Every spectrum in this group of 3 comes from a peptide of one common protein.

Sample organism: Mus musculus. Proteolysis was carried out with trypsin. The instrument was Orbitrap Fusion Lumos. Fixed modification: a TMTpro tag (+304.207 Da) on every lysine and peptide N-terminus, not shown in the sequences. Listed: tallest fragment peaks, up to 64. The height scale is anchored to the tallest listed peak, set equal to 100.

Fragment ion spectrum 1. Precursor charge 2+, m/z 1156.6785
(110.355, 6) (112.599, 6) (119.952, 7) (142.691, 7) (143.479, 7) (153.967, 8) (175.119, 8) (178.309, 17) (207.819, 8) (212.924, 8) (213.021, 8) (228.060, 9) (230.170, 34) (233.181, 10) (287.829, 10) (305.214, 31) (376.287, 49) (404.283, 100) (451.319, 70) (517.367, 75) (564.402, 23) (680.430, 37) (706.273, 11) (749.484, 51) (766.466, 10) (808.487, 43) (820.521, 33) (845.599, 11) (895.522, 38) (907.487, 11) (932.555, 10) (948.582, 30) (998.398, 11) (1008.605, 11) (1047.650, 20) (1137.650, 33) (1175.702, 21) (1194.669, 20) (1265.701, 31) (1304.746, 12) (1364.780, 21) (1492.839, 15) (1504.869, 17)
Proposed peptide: VIYQSLEGAVQAGQLK
Conf.: high
Assignments: 305.21 whole tag; 376.29 a(1); 404.28 b(1); 451.32 y(1); 517.37 b(2); 564.40 y(2); 680.43 b(3); 749.48 y(4); 808.49 b(4); 820.52 y(5); 895.52 b(5); 948.58 y(6); 1008.61 b(6); 1047.65 y(7); 1137.65 b(7); 1175.70 y(9); 1194.67 b(8); 1265.70 b(9); 1304.75 y(10); 1364.78 b(10); 1492.84 b(11); 1504.87 y(12)

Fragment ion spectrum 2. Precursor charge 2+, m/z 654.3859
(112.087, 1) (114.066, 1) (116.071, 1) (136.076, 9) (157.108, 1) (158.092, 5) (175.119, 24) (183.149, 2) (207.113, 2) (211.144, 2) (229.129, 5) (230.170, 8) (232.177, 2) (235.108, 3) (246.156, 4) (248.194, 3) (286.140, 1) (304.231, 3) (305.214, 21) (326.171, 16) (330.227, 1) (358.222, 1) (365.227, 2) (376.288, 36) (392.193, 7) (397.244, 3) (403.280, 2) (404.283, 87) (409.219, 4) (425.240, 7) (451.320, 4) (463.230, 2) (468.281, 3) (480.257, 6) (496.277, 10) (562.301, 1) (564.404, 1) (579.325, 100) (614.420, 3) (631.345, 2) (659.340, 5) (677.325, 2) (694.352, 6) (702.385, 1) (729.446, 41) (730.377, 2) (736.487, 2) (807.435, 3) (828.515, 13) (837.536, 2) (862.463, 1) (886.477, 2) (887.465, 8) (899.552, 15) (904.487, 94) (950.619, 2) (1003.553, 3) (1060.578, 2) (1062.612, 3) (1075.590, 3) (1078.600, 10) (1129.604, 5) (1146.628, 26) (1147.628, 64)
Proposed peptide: VPLDVAYAR
Conf.: high
Assignments: 112.09 Imm-R-NH3; 136.08 Imm-Y; 157.11 y(1)-H2O; 158.09 y(1)-NH3; 175.12 y(1); 183.15 int. PL-CO; 207.11 int. AY-CO; 211.14 int. PL; 229.13 y(2)-NH3; 235.11 int. AY; 246.16 y(2); 286.14 int. DVA; 305.21 whole tag; 326.17 int. PLD; 376.29 a(1); 392.19 y(3)-NH3; 404.28 b(1); 409.22 y(3); 425.24 int. PLDV; 463.23 y(4)-NH3; 480.26 y(4); 496.28 int. PLDVA; 562.30 y(5)-NH3; 579.33 y(5); 614.42 b(3); 659.34 int. PLDVAY; 677.33 y(6)-NH3; 694.35 y(6); 729.45 b(4); 807.44 y(7); 828.52 b(5); 886.48 y(8)-H2O; 887.47 y(8)-NH3; 899.55 b(6); 904.49 y(8); 1062.61 b(7)

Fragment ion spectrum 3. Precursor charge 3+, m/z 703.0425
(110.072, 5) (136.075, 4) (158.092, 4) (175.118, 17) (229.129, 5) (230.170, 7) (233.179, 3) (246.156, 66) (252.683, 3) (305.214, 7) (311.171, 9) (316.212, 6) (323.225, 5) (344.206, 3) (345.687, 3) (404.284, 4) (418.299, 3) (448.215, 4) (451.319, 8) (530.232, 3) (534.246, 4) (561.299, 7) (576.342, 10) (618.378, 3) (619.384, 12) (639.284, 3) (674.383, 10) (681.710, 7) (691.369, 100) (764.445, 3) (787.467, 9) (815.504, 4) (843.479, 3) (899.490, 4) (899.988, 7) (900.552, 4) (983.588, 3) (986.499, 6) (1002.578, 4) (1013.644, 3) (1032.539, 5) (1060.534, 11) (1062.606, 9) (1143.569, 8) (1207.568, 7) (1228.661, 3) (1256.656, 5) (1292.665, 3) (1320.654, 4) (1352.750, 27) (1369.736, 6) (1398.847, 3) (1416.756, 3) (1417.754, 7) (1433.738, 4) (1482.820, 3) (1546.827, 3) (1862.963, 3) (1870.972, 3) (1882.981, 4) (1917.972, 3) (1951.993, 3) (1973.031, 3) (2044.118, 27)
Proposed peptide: RDDPSGQM(+15.99)LLLLSDAR
Conf.: high
Assignments: 158.09 y(1)-NH3; 175.12 y(1); 229.13 y(2)-NH3; 246.16 y(2); 305.21 whole tag; 448.22 y(4); 561.30 y(5); 576.34 b(2); 674.38 y(6); 681.71 prec-CH4SO+++; 691.37 b(3); 787.47 y(7); 900.55 y(8); 983.59 y(9)-CH4SO; 1032.54 a(7); 1060.53 b(7); 1143.57 b(8)-CH4SO; 1207.57 b(8); 1256.66 b(9)-CH4SO; 1292.67 a(9); 1320.65 b(9); 1352.75 y(13)-CH4SO; 1369.74 b(10)-CH4SO; 1416.76 y(13); 1433.74 b(10); 1482.82 b(11)-CH4SO; 1546.83 b(11)

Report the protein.
Plectin (Plec, Q9QXS1).